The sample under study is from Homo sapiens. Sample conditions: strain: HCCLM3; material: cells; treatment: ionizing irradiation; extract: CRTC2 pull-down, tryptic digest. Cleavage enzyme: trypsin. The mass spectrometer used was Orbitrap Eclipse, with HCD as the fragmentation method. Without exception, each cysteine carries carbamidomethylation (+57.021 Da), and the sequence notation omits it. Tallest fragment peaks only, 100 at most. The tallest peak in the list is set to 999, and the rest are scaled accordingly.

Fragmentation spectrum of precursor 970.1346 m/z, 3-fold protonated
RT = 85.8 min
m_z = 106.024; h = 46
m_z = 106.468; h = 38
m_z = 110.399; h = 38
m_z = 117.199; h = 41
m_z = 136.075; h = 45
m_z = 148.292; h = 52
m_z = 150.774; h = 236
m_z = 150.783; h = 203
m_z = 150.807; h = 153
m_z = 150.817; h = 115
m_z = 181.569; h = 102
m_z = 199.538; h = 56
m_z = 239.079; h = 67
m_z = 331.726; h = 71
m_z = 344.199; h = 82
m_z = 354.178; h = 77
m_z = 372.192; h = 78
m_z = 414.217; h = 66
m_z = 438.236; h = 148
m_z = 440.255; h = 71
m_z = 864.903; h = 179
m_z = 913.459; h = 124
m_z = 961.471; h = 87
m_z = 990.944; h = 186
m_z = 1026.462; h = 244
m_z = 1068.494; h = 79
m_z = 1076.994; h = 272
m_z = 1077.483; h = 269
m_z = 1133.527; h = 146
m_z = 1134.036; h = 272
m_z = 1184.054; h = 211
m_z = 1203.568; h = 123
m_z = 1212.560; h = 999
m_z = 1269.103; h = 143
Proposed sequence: LGNSIGTLTAHDRDEENTANSFLNYR
Reliability: fairly high
Also possible: n/a
Formula: C122H190N38O45; Calculated mass: 2907.3747 Da; Protein's organism: Homo sapiens; Order taken from the database: L1-S4, H11-D12, R13-A19, N20-R26
Fragment ions: 1212.56 [y21++]; 1076.99 [y18++]; 1134.04 [y19++ isotope]; 1026.46 [y17++]; 1184.05 [y20++]; 990.94 [y16++]; 864.90 [y14++]; 1133.53 [y19++]; 1269.10 [y22++]; 913.46 [y7]; 1203.57 [y21-H2O++]; 372.19 [b4]; 354.18 [b4-H2O]; 136.08 [imm Y]